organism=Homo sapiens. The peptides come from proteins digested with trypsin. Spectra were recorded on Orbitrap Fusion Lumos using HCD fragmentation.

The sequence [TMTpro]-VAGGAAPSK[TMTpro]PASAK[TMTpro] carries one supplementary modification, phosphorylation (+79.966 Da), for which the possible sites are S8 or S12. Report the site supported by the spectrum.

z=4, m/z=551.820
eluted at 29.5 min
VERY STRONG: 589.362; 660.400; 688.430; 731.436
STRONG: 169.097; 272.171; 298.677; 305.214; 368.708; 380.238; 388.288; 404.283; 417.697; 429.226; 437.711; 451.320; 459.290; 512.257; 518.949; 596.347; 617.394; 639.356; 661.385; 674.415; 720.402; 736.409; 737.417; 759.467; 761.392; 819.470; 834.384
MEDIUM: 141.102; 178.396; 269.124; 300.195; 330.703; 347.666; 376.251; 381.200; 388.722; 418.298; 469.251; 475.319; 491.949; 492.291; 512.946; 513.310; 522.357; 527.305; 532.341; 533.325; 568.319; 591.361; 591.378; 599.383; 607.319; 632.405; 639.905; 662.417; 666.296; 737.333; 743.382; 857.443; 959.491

S12 is the site: [TMTpro]-VAGGAAPSK[TMTpro]PAS[Phospho]AK[TMTpro]. Checked against y5(2+) at 429.226, b9(2+) at 674.415 and y5 at 857.443: S12 fits, no fit for S8.

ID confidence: 0.99
Ion assignments: 141.102 internal-AP-CO; 169.097 internal-AP; 305.214 tag ion; 380.238 y5-H3PO4(2+); 404.283 b1; 429.226 y5(2+); 451.320 y1; 475.319 b2; 491.949 y8(3+); 522.357 y2; 532.341 b3; 589.362 b4; 591.378 y3-H3PO4; 599.383 internal-PSK[TMTpro]-H2O; 617.394 internal-PSK[TMTpro]; 632.405 a5; 639.905 y7-H3PO4(2+); 660.400 b5; 662.417 y4-H3PO4; 674.415 b9(2+); 688.430 y8-H3PO4(2+); 731.436 b6; 737.417 y8(2+); 759.467 y5-H3PO4; 857.443 y5